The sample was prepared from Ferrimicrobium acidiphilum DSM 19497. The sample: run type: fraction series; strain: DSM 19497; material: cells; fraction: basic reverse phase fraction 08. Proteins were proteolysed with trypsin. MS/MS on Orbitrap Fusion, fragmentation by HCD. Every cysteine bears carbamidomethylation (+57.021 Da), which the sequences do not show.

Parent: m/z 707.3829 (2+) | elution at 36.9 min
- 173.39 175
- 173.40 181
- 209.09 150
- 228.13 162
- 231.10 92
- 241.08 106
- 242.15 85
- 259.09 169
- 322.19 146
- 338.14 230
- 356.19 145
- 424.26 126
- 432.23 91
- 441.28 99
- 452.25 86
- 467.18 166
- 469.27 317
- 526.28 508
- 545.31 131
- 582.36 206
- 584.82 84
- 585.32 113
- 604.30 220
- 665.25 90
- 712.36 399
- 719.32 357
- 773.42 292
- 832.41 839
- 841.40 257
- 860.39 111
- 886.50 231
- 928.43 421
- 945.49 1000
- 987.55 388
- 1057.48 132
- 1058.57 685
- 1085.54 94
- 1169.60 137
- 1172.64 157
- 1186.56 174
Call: GGIQLIIDGVDGEK
Reliability: probable
Chemical formula: C61H104N16O22
Explained intensity: 45%
Bond coverage: 6 of 13
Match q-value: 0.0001
Observed mass: 1412.751 Da
Ions assigned: 604.30 y6; 719.32 y7; 832.41 y8; 945.49 y9; 1058.57 y10; 228.13 b3; 356.19 b4; 469.27 b5; 582.36 b6; 1169.60 y11-NH3; 584.82 y11-H2O^2; 452.25 b5-NH3; 242.15 internal-IQ